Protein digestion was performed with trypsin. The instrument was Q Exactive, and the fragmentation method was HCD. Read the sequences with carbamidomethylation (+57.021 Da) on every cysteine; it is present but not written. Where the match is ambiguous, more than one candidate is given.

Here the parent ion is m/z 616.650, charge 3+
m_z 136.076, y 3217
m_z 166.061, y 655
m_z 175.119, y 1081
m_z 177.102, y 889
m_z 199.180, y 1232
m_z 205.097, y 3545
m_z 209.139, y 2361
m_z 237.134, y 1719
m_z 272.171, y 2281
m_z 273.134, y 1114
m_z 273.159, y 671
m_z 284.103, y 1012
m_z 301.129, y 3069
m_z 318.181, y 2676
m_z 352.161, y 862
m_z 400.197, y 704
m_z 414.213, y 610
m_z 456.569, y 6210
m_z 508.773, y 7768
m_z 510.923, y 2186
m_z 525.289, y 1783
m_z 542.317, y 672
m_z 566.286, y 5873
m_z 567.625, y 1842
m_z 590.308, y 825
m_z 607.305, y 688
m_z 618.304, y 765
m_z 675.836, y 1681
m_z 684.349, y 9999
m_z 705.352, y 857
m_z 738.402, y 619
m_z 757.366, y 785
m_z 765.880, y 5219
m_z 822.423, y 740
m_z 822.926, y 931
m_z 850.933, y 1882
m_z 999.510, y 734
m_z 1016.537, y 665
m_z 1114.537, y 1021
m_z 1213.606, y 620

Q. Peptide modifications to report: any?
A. Negative.

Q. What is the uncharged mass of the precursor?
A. 1846.928 Da. Working: subtract the proton mass 1.00728 from the m/z, then multiply by 3.

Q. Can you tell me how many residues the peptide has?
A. It contains 15 residues.

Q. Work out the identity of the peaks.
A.
175.119 y1
272.171 y2
542.317 y4
1016.537 y8
508.773 y8^2
566.286 y9^2
684.349 y11^2
765.880 y12^2
510.923 y12^3
822.423 y13^2
850.933 y14^2
567.625 y14^3
205.097 b2
318.181 b3
618.304 b5
525.289 y4-NH3
738.402 y6-NH3
999.510 y8-NH3
1114.537 y9-NH3
1213.606 y10-NH3
607.305 y10-NH3^2
675.836 y11-NH3^2
757.366 y12-NH3^2
177.102 a2
590.308 a5
209.139 int(HV-CO)
237.134 int(HV)
273.134 int(YH-CO)
301.129 int(YH)
352.161 int(HVD)
400.197 int(YHV)
414.213 int(LYH)
136.076 immonium Y
822.926 y13^2 M+1

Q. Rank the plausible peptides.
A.
#1 FGLYHVDFNNVNRPR - 99%